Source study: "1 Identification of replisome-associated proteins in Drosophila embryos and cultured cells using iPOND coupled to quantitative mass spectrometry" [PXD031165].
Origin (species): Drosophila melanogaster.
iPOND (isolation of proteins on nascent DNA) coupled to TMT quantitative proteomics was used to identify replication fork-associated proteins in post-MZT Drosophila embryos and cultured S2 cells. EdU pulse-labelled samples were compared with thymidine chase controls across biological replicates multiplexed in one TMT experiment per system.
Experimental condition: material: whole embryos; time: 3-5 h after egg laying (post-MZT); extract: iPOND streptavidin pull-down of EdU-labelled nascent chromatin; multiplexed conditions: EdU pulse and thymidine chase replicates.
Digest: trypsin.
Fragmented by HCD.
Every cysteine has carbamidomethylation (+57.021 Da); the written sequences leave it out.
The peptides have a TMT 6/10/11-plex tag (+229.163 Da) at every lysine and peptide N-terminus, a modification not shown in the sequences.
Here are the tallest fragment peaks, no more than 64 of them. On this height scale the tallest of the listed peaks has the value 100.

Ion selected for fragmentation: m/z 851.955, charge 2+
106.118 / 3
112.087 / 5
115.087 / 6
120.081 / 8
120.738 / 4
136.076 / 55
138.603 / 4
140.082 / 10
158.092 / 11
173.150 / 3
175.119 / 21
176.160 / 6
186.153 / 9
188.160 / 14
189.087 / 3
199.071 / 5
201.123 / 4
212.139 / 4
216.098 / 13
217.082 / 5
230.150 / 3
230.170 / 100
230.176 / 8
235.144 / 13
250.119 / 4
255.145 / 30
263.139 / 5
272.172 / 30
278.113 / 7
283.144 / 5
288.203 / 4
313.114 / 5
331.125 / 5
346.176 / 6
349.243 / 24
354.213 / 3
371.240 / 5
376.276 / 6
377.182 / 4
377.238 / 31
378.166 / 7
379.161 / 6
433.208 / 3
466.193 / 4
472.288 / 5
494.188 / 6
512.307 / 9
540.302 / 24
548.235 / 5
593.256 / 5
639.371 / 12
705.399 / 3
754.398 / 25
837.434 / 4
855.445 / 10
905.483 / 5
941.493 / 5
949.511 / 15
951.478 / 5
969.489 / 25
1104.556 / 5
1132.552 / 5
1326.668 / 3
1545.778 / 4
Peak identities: y1 at 175.119 | y2 at 272.172 | y3 at 371.240 | y4 at 472.288 | y8 at 949.511 | y11 at 1326.668 | b1 at 377.238 | b2 at 540.302 | b3 at 639.371 | b4 at 754.398 | b5 at 855.445 | b6 at 969.489 | b7 at 1132.552 | y1-NH3 at 158.092 | y2-NH3 at 255.145 | y3-NH3 at 354.213 | b5-H2O at 837.434 | b6-H2O at 951.478 | a1 at 349.243 | a2 at 512.307 | a6 at 941.493 | a7 at 1104.556 | internal-DT-CO at 189.087 | internal-DT-H2O at 199.071 | internal-VT at 201.123 | internal-TN at 216.098 | internal-DT at 217.082 | internal-YV-CO at 235.144 | internal-NY-CO at 250.119 | internal-YV at 263.139 | internal-NY at 278.113 | internal-DTN-H2O at 313.114 | internal-DTN at 331.125 | internal-NYV at 377.182 | internal-YVD at 378.166 | internal-TNY at 379.161 | internal-DTNY at 494.188 | imm(R-NH3) at 112.087 | imm(F) at 120.081 | imm(Y) at 136.076 | cleaved tag at 230.170
Plausible peptides:
- FYVDTNYVTVPR (prob. 0.99)
Chemical formula: C77[13C]4H120N17[15N]O22
Explained intensity: 82%
Bond coverage: 11 of 11
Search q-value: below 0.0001
Protein: Brahma associated protein 55kD (Bap55, Q7K012)
Organism: Drosophila melanogaster
Measured neutral mass: 1701.895 Da
Order not shown by the fragments: none